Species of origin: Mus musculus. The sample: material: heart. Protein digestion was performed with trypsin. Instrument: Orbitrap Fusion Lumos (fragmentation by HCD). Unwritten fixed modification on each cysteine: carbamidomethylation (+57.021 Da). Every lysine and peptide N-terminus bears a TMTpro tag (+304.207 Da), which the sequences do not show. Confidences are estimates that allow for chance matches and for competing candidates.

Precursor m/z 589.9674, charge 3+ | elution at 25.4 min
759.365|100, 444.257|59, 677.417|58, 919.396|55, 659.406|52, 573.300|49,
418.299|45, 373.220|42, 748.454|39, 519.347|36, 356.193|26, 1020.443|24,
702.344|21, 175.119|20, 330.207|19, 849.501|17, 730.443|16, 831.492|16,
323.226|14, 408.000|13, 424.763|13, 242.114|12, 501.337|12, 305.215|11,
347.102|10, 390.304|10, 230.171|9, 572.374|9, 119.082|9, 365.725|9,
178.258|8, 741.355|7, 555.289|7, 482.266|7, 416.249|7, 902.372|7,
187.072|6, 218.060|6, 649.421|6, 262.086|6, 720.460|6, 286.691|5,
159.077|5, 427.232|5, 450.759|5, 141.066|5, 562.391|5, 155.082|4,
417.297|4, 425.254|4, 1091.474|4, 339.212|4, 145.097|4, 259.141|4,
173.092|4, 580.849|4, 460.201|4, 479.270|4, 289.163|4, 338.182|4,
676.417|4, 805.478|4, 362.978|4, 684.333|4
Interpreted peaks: y(1) +R = 175.12 | y(3) +PT = 373.22 | y(4) +A = 444.26 | y(5) +E = 573.30 | y(6) +E = 702.34 | y(7) +G = 759.37 | y(8) +C = 919.40 | y(8) 2+ = 460.20 | y(9) +T = 1020.44 | y(10) +A = 1091.47 | b(1) +I = 418.30 | b(2) +T = 519.35 | b(4) +AS = 677.42 | b(5) +A = 748.45 | b(6) +T = 849.50 | y(2)-NH3 = 259.14 | y(3)-NH3 = 356.19 | y(4)-NH3 = 427.23 | y(5)-H2O = 555.29 | y(6)-H2O = 684.33 | y(7)-H2O = 741.36 | y(8)-NH3 = 902.37 | b(2)-H2O = 501.34 | b(3)-H2O = 572.37 | b(4)-H2O = 659.41 | b(5)-H2O = 730.44 | b(6)-H2O = 831.49 | a(1) = 390.30 | a(3) = 562.39 | a(4) = 649.42 | a(5) = 720.46 | internal AS-H2O = 141.07 | internal TA-CO = 145.10 | internal TA-H2O = 155.08 | internal AS = 159.08 | internal TA = 173.09 | internal GE = 187.07 | internal CG = 218.06 | internal TC = 262.09 | internal CGE = 347.10 | cleaved tag = 305.22
Match: ITASATCGEEAPTR (99%)
Mods: only the fixed ones; Formula: C66[13C]7H123N19[15N]2O27S; Precursor error: +0.6 ppm; Share of listed intensity explained: 83%; Observed mass: 1766.880 Da